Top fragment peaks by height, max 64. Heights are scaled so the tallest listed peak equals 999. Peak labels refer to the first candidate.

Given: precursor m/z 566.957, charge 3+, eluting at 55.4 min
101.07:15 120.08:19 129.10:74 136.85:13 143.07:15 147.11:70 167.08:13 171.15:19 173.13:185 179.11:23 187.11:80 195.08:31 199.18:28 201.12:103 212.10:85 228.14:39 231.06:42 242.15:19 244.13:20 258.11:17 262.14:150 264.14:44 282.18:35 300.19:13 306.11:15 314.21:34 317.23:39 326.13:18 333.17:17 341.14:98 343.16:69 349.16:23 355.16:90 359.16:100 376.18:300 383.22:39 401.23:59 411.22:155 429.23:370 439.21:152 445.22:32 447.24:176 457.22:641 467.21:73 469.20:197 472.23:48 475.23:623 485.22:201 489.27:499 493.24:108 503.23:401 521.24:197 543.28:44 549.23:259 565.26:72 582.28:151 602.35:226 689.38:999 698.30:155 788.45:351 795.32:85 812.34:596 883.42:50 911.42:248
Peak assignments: y1 147.11, y2 262.14, y3 376.18, y4 489.27, y5 602.35, y6 689.38, y7 788.45, b2 212.10, b3 341.14, b4 469.20, b5 582.28, b7 812.34, b8 911.42, y1-18 129.10, y2-18 244.13, y3-17 359.16, b2-17 195.08, b5-17 565.26, int(SI-28) 173.13, int(VS) 187.11, int(SI) 201.12, int(LN) 228.14, int(DD) 231.06, int(QL) 242.15, int(EQ) 258.11, int(VSI-18) 282.18, int(VSI) 300.19, int(SIL) 314.21, int(LND) 343.16, int(PEQ) 355.16, int(PEQLDD) 698.30, imm Q 101.07
First choice: NPEQLDDVVSILNDK - confident
Elemental formula: C72H119N19O28; Calculated mass: 1697.8472 Da; Matched intensity: 56%; Residues the ladder does not order: N1-P2

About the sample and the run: The digest was prepared with trypsin.